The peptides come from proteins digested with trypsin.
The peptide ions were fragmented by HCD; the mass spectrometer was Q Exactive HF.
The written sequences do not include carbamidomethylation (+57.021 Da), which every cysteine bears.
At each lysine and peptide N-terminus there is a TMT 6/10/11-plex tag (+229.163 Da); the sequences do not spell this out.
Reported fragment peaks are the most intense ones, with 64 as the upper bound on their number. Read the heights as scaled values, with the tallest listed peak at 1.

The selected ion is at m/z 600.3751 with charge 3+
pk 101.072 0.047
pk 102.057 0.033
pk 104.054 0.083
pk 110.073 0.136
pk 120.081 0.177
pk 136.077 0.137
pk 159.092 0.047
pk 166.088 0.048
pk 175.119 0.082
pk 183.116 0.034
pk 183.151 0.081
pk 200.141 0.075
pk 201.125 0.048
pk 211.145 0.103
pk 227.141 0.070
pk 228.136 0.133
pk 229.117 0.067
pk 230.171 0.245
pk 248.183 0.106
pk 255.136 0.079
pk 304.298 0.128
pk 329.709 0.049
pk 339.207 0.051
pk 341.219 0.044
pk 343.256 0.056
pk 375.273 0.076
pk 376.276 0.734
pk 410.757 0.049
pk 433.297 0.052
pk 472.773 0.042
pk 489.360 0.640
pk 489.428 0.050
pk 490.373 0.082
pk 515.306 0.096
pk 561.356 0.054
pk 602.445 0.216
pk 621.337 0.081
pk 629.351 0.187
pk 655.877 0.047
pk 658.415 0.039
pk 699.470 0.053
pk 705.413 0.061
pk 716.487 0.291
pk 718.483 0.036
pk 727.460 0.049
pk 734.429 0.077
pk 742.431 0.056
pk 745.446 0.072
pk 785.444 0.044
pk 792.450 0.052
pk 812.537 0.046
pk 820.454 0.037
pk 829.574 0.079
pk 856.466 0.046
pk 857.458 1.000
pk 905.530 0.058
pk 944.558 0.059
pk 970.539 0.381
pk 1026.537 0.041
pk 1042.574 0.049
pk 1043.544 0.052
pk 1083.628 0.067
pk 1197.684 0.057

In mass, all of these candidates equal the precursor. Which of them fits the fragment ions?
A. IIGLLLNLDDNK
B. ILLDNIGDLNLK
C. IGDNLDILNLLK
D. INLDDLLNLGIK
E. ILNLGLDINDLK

Option C. Ion types: b and y; matched: 2 for A, 5 for B, 13 for C, 3 for D and 3 for E.

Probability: 0.99
Assignments: 200.14 is internal NL-CO, 201.13 is internal LD-CO, 228.14 is internal NL, 229.12 is internal LD, 230.17 is cleaved tag, 341.22 is internal ILN, 343.26 is b1, 376.28 is y1, 489.36 is y2, 515.31 is b3, 602.45 is y3, 629.35 is b4, 699.47 is y4-NH3, 716.49 is y4, 742.43 is b5, 812.54 is y5-NH3, 829.57 is y5, 857.46 is b6, 970.54 is b7, 1083.63 is b8, 1197.68 is b9